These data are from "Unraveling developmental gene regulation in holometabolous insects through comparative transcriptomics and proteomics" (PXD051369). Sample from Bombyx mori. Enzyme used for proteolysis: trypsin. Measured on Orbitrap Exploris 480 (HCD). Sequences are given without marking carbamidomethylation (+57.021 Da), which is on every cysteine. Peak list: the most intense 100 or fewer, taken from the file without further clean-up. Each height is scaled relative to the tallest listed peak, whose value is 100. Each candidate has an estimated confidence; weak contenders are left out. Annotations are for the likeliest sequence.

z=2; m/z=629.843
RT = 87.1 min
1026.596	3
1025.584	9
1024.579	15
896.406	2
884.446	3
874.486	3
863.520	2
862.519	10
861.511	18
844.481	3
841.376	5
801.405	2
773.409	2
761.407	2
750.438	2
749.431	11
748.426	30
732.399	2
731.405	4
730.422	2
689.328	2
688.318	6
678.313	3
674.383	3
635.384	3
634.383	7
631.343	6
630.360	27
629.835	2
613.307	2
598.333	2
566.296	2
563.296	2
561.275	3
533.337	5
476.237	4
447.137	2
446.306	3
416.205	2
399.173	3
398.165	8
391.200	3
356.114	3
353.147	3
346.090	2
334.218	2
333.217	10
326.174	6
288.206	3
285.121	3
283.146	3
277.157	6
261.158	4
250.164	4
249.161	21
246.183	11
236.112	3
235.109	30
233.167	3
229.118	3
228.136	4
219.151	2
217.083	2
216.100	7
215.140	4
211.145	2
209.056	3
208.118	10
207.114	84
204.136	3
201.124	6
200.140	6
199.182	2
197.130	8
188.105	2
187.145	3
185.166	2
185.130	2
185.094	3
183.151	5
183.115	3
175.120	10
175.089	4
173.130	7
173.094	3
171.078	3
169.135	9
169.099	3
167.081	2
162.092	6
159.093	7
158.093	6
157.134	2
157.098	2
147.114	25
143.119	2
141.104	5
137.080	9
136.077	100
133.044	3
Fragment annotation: 147.11 is y1 +K; 246.18 is y2 +V; 333.22 is y3 +S; 446.31 is y4 +I; 533.34 is y5 +S; 634.38 is y6 +T; 748.43 is y7 +N; 861.51 is y8 +I; 1024.58 is y9 +Y; 235.11 is b2 +SF; 730.42 is y7-H2O; 731.41 is y7-NH3; 844.48 is y8-NH3; 207.11 is a2; 173.13 is internal SI-CO; 183.12 is internal SI-H2O; 188.11 is internal NT-CO; 200.14 is internal IN-CO; 201.12 is internal SI; 216.10 is internal NT; 228.14 is internal IN; 249.16 is internal YI-CO; 277.16 is internal YI; 391.20 is internal YIN; 136.08 is immonium Y; 137.08 is immonium Y iso1; 208.12 is a2 iso1; 236.11 is b2 iso1; 250.16 is internal YI-CO iso1; 334.22 is y3 iso1; 635.38 is y6 iso1; 749.43 is y7 iso1; 750.44 is y7 iso2; 862.52 is y8 iso1; 863.52 is y8 iso2; 1025.58 is y9 iso1; 1026.60 is y9 iso2
Best candidate: SFYINTSISVK
Estimated probability: 0.99
PTMs: none
Formula: C58H91N13O18
Explained intensity: 67%
Bond coverage: 9 of 10
Precursor neutral mass: 1257.671 Da
Residues the ladder does not order: S1-F2